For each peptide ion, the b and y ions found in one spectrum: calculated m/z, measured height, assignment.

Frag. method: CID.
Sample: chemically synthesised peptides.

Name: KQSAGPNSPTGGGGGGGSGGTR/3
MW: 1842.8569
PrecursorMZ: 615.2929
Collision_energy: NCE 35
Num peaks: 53
239.124 4 y5²⁺
257.161 4 b2
276.167 2 y2
324.657 2 y8²⁺
333.188 6 y3
344.193 4 b3
353.167 4 y9²⁺
381.678 3 y10²⁺
385.693 8 b8²⁺
390.210 21 y4
410.189 9 y11²⁺
415.230 15 b4
434.220 2 b9²⁺
438.700 19 y12²⁺
472.251 14 b5
477.242 16 y5
484.743 8 b10²⁺
489.223 1 y13²⁺
513.254 9 b11²⁺
534.263 26 y6
537.750 100 y14²⁺
541.765 21 b12²⁺
569.304 2 b6
570.276 26 b13²⁺
581.266 32 y15²⁺
591.284 46 y7
598.786 13 b14²⁺
627.297 12 b15²⁺
638.287 1 y16²⁺
648.306 42 y8
655.808 12 b16²⁺
683.347 19 b7
684.319 17 b17²⁺
686.814 25 y17²⁺
705.327 44 y9
715.324 41 y18²⁺
727.835 5 b18²⁺
750.843 14 y19²⁺
756.345 3 b19²⁺
762.349 31 y10
770.379 46 b8
784.856 2 b20²⁺
794.359 15 y20²⁺
819.370 28 y11
835.380 3 b21²⁺
858.388 2 y21²⁺
876.392 21 y12
968.480 14 b10
977.440 7 y13
1025.501 4 b11
1074.492 3 y14
1082.522 5 b12
1139.544 4 b13

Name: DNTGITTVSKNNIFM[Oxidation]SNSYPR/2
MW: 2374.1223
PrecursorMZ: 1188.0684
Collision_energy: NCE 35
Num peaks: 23
435.235 2 y3
522.267 2 y4
636.310 5 y5
723.342 15 y6
787.375 5 y13²⁺
802.394 2 b8
870.377 10 y7
887.433 5 y15²⁺
937.957 18 y16²⁺
994.499 2 y17²⁺
1017.446 27 y8
1023.010 10 y18²⁺
1073.533 12 y19²⁺
1130.530 100 y9
1131.564 12 b11
1244.573 12 y10
1245.607 10 b12
1358.691 43 b13
1486.711 15 y12
1573.743 60 y13
1672.811 12 y14
1773.859 8 y15
1874.906 10 y16

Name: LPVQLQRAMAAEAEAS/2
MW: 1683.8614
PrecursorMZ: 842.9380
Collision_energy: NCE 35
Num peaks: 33
310.213 1 b3
377.167 3 y4
438.271 4 b4
453.780 4 b8²⁺
506.209 6 y5
519.300 2 b9²⁺
551.355 3 b5
554.818 5 b10²⁺
567.764 2 y11²⁺
577.246 6 y6
590.337 9 b11²⁺
624.306 6 y12²⁺
648.284 6 y7
654.858 51 b12²⁺
679.414 5 b6
690.377 26 b13²⁺
737.870 15 y14²⁺
754.898 67 b14²⁺
779.324 4 y8
786.396 20 y15²⁺
790.417 100 b15²⁺
835.515 3 b7
906.552 11 b8
1006.462 6 y10
1037.592 40 b9
1108.630 38 b10
1134.521 5 y11
1179.667 43 b11
1247.605 4 y12
1308.709 27 b12
1375.663 3 y13
1379.746 11 b13
1508.789 1 b14

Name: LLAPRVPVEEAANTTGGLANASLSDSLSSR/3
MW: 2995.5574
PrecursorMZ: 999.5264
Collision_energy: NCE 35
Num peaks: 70
325.721 3 b6²⁺
349.183 13 y3
462.267 7 y4
511.759 1 y10²⁺
549.299 29 y5
551.366 6 b5
552.824 4 b10²⁺
568.781 3 y11²⁺
588.343 6 b11²⁺
604.299 2 y12²⁺
623.861 5 b12²⁺
650.435 11 b6
660.841 2 y13²⁺
664.326 39 y6
680.883 11 b13²⁺
689.352 3 y14²⁺
717.863 7 y15²⁺
731.407 16 b14²⁺
747.488 2 b7
751.358 100 y7
768.387 6 y16²⁺
781.930 8 b15²⁺
810.441 12 b16²⁺
818.910 8 y17²⁺
838.952 23 b17²⁺
846.556 13 b8
864.442 43 y8
875.932 13 y18²⁺
895.494 71 b18²⁺
911.451 10 y19²⁺
931.013 71 b19²⁺
946.969 7 y20²⁺
951.474 99 y9
975.599 12 b9
988.034 66 b20²⁺
1011.490 1 y21²⁺
1022.511 46 y10
1023.553 83 b21²⁺
1067.069 28 b22²⁺
1076.012 7 y22²⁺
1104.641 8 b10
1123.611 56 b23²⁺
1125.546 3 y23²⁺
1136.554 92 y11
1167.127 33 b24²⁺
1174.072 6 y24²⁺
1175.678 12 b11
1207.591 83 y12
1223.606 2 y25²⁺
1224.640 25 b25²⁺
1246.715 18 b12
1268.156 13 b26²⁺
1301.657 4 y26²⁺
1320.675 9 y13
1324.698 41 b27²⁺
1350.183 6 y27²⁺
1360.758 24 b13
1368.214 15 b28²⁺
1377.697 18 y14
1385.702 4 y28²⁺
1411.730 8 b29²⁺
1434.718 28 y15
1461.806 8 b14
1535.766 12 y16
1562.854 6 b15
1619.875 5 b16
1636.814 3 y17
1676.897 3 b17
1750.857 2 y18
1789.981 2 b18

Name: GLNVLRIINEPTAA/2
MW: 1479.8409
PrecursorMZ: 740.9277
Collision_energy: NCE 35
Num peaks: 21
262.140 1 y3
285.156 1 b3
359.193 55 y4
384.224 2 b4
488.235 15 y5
497.308 3 b5
602.278 35 y6
610.362 5 b11²⁺
653.409 15 b6
655.875 2 y12²⁺
660.885 20 b12²⁺
696.404 76 b13²⁺
712.417 6 y13²⁺
715.362 11 y7
766.493 13 b7
828.446 10 y8
879.577 70 b8
984.547 9 y9
993.620 37 b9
1097.631 7 y10
1122.663 100 b10

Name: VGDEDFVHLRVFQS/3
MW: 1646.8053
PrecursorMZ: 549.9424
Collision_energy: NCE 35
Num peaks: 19
272.124 1 b3
443.748 2 y7²⁺
450.198 1 b8²⁺
493.283 2 y8²⁺
506.740 1 b9²⁺
516.194 2 b5
566.817 5 y9²⁺
584.791 1 b10²⁺
624.330 6 y10²⁺
634.325 2 b11²⁺
636.346 3 y5
663.262 1 b6
688.852 9 y11²⁺
707.859 2 b12²⁺
746.365 48 y12²⁺
749.430 2 y6
771.889 6 b13²⁺
774.876 100 y13²⁺
886.489 2 y7

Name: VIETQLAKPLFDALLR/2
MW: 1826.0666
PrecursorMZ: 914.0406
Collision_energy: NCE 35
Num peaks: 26
342.202 2 b3
442.266 2 b8²⁺
443.250 2 b4
472.324 20 y4
536.829 2 y9²⁺
571.309 5 b5
572.348 2 y10²⁺
587.351 2 y5
628.890 1 y11²⁺
684.393 10 b6
692.919 1 y12²⁺
734.420 3 y6
743.443 18 y13²⁺
755.430 10 b7
807.964 15 y14²⁺
847.504 2 y7
864.506 3 y15²⁺
883.525 3 b8
944.556 100 y8
1072.651 33 y9
1143.688 39 y10
1256.772 18 y11
1355.757 11 b12
1384.831 3 y12
1485.879 1 y13
1614.921 1 y14

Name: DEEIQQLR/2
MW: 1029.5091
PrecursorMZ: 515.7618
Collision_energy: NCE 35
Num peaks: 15
175.119 15 y1
245.077 35 b2
288.203 29 y2
329.206 2 y5²⁺
374.119 56 b3
393.727 15 y6²⁺
416.262 38 y3
458.248 3 y7²⁺
487.203 63 b4
544.320 100 y4
615.262 13 b5
657.404 51 y5
743.321 18 b6
786.447 68 y6
856.405 25 b7

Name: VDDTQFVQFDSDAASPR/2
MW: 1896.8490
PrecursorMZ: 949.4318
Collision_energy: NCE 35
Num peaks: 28
272.172 4 y2
359.204 18 y3
430.241 7 y4
431.177 3 b4
501.278 11 y5
559.236 7 b5
616.305 7 y6
670.318 1 y12²⁺
703.337 19 y7
706.304 18 b6
734.347 3 y13²⁺
784.871 2 y14²⁺
805.373 27 b7
818.364 35 y8
842.384 1 y15²⁺
933.431 9 b8
965.432 53 y9
1080.500 14 b9
1093.491 100 y10
1192.559 46 y11
1195.527 9 b10
1282.559 3 b11
1339.628 35 y12
1397.586 5 b12
1467.686 4 y13
1468.623 8 b13
1539.660 26 b14
1626.692 11 b15

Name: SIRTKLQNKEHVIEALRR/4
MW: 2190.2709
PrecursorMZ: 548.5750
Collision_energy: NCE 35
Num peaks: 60
175.119 17 y1
201.123 4 b2
222.656 2 y3²⁺
253.161 2 y6³⁺
258.174 32 y4²⁺
286.184 2 y7³⁺
314.522 6 b8³⁺
322.696 4 y5²⁺
331.220 3 y2
331.870 7 y8³⁺
350.229 9 b6²⁺
357.224 8 b3
379.238 21 y6²⁺
400.235 4 b10³⁺
414.259 8 b7²⁺
417.582 7 y10³⁺
428.772 27 y7²⁺
444.304 13 y3
445.921 11 b11³⁺
455.597 13 y11³⁺
458.272 14 b4
471.280 11 b8²⁺
478.944 53 b12³⁺
497.301 100 y8²⁺
498.283 15 y12³⁺
515.341 24 y4
516.639 43 b13³⁺
535.327 51 b9²⁺
535.978 50 y13³⁺
559.653 5 b14³⁺
561.823 71 y9²⁺
578.676 7 y14³⁺
583.332 21 b15³⁺
586.367 28 b5
599.849 10 b10²⁺
612.359 12 y15³⁺
621.027 14 b16³⁺
625.870 66 y10²⁺
644.384 24 y5
664.392 26 y16³⁺
668.378 32 b11²⁺
673.060 66 b17³⁺
682.891 99 y11²⁺
699.451 18 b6
702.087 8 y17³⁺
717.912 17 b12²⁺
746.921 18 y12²⁺
757.468 17 y6
774.454 6 b13²⁺
803.463 11 y13²⁺
827.510 12 b7
838.976 15 b14²⁺
856.536 4 y7
867.510 2 y14²⁺
874.494 3 b15²⁺
918.034 2 y15²⁺
931.036 3 b16²⁺
941.553 6 b8
993.595 2 y8
1069.648 1 b9